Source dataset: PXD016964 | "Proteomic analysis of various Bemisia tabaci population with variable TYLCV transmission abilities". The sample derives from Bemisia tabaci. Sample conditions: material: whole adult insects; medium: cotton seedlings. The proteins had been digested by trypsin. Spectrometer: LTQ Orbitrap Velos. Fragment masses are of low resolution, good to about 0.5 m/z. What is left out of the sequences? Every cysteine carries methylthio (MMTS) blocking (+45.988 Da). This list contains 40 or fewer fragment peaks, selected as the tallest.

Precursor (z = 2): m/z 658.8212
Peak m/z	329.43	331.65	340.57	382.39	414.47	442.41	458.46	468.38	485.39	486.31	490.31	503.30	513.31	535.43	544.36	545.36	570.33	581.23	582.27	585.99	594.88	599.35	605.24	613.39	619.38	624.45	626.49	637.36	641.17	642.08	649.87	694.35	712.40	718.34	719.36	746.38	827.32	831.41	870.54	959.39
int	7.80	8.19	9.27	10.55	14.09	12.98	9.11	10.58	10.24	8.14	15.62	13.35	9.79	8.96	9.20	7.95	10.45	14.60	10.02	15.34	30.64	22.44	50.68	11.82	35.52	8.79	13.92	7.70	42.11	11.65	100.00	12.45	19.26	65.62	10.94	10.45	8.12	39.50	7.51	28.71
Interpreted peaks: 490.31 (y4), 544.36 (y9 2+), 581.23 (b6-H2O), 594.88 (y10 2+), 599.35 (b6), 605.24 (y5), 649.87 (parent-H2O 2+), 694.35 (b7-H2O), 712.40 (b7), 718.34 (y6), 719.36 (y6 M+1), 827.32 (b8), 831.41 (y7), 959.39 (y8)
Candidates:
1. GATQQIIDEADR | 0.90
Explained intensity: 57%; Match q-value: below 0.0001; Neutral mass: 1315.628 Da